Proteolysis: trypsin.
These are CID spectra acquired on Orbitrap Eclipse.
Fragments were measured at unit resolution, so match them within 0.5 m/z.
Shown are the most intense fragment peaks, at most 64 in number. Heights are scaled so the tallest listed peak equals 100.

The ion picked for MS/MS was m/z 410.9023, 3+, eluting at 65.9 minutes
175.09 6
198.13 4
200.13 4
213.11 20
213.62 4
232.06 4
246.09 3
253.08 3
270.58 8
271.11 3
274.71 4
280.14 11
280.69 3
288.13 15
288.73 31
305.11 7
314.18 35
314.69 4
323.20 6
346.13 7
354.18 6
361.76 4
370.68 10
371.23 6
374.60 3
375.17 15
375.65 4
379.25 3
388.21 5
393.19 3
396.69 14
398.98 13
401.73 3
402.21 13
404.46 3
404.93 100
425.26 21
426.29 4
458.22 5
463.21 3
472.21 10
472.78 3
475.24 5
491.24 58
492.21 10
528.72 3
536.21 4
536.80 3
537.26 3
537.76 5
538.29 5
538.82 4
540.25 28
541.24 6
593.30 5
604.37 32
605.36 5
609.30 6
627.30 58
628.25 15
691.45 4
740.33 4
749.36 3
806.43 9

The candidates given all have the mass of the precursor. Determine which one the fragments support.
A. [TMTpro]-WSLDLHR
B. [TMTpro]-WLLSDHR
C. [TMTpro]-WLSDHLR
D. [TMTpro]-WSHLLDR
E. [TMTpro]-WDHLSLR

[TMTpro]-WLSDHLR, option C. Matched b and y ion counts: 11 for A, 9 for B, 16 for C, 5 for D and 8 for E.

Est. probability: 0.99
Peak identities: [(175.09, "y1"), (288.13, "y2"), (425.26, "y3"), (213.11, "y3++"), (540.25, "y4"), (270.58, "y4++"), (627.30, "y5"), (314.18, "y5++"), (740.33, "y6"), (370.68, "y6++"), (491.24, "b1"), (604.37, "b2"), (691.45, "b3"), (806.43, "b4"), (472.21, "b5++"), (404.93, "prec-H2O+++"), (426.29, "y3 isotope"), (492.21, "b1 isotope"), (541.24, "y4 isotope"), (605.36, "b2 isotope"), (628.25, "y5 isotope")]